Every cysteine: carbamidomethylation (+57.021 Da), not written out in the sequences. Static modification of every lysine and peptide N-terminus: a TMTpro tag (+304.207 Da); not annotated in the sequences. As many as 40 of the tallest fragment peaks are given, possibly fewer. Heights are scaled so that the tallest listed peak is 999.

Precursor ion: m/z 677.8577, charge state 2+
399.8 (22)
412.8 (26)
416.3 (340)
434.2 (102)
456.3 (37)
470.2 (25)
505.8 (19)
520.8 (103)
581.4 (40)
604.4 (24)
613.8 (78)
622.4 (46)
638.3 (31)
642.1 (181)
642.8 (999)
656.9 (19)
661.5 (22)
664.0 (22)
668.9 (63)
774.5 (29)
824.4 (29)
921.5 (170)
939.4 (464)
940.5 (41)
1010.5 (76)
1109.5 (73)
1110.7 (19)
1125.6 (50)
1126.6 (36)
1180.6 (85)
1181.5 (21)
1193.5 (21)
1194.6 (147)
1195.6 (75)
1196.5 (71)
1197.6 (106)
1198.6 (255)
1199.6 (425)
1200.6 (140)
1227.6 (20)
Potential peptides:
#1 EFGWDAVAR	0.99
Molecular formula: C56[13C]7H92N14[15N]2O17 | Monoisotopic mass: 1353.7002 Da | Precursor error: +0.5 ppm | Cleavages seen: 8 of 8 | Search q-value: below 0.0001 | Protein match: D-inositol 3-phosphate glycosyltransferase (KY5_7367, A0A291QLR5) | Protein positions: 382-390 | Protein's organism: Streptomyces formicae | Order not shown by the fragments: none
Explained peaks: 416.3 y4, 434.2 b1, 581.4 b2, 638.3 b3, 668.9 precursor-H2O^2+, 774.5 y7, 824.4 b4, 921.5 y8, 939.4 b5, 940.5 b5 isotope, 1010.5 b6, 1109.5 b7, 1110.7 b7 isotope, 1180.6 b8, 1181.5 b8 isotope

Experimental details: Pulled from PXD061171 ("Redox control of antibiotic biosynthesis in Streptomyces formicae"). Sample species: Streptomyces formicae. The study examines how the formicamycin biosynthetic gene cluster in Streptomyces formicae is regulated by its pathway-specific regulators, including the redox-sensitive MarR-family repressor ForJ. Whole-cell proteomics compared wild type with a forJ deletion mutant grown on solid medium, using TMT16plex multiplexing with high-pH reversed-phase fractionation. Experimental condition: material: whole-cell biomass; medium: SFM agar; time: 5 days growth. Digestion enzyme: trypsin. Fragmentation by CID; spectra measured on Orbitrap Eclipse. Expect fragment mass errors of up to 0.5 m/z.